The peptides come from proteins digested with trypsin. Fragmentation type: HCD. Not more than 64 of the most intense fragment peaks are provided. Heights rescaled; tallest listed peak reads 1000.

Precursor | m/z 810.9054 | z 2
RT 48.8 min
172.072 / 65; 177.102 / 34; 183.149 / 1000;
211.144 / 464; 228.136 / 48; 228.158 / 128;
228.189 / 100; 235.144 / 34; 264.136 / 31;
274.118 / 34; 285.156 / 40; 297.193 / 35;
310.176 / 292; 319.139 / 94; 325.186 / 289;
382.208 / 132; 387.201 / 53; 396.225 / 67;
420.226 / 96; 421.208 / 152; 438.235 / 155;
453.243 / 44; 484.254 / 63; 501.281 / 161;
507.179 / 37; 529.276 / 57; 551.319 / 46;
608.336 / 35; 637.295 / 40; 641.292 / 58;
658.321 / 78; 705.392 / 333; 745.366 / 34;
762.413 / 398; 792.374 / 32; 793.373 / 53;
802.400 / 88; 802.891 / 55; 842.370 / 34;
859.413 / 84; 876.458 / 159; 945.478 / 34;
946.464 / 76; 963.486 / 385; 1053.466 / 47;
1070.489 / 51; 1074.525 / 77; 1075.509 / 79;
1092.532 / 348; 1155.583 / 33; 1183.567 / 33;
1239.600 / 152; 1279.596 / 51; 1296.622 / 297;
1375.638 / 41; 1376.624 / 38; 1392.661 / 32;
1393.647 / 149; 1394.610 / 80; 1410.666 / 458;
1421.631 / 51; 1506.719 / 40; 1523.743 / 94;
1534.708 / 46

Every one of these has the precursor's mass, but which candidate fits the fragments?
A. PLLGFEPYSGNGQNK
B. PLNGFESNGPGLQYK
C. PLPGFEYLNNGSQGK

Best fit: B
Matching b and y ions: 3 for A, 20 for B and 3 for C.

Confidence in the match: 0.99
Annotated peaks: {"a_2": 183.15, "b_2": 211.14, "y_13": 1410.67, "y_7": 762.41, "y_9": 963.49, "y_10": 1092.53, "y_6": 705.39, "y_12": 1296.62, "y_2": 310.18, "b_3": 325.19, "a_5": 501.28, "y_8": 876.46, "y_3": 438.24, "y_11": 1239.60, "y_3-NH3": 421.21, "y_13-NH3": 1393.65, "b_4": 382.21, "y_3-H2O": 420.23, "internal NGF": 319.14, "y_14": 1523.74, "y_10-NH3": 1075.51, "b_6": 658.32, "y_10-H2O": 1074.53, "y_9-NH3": 946.46, "internal PGLQ": 396.23, "internal NG": 172.07, "b_6-NH3": 641.29, "b_5": 529.28, "y_12-NH3": 1279.60, "b_11": 1070.49, "internal LN": 228.14, "b_11-NH3": 1053.47, "y_4": 551.32, "y_14-NH3": 1506.72, "internal LNG": 285.16, "y_5": 608.34, "a_3": 297.19, "b_8-NH3": 842.37, "y_9-H2O": 945.48, "b_12": 1183.57, "a_12": 1155.58, "y_13-H2O": 1392.66}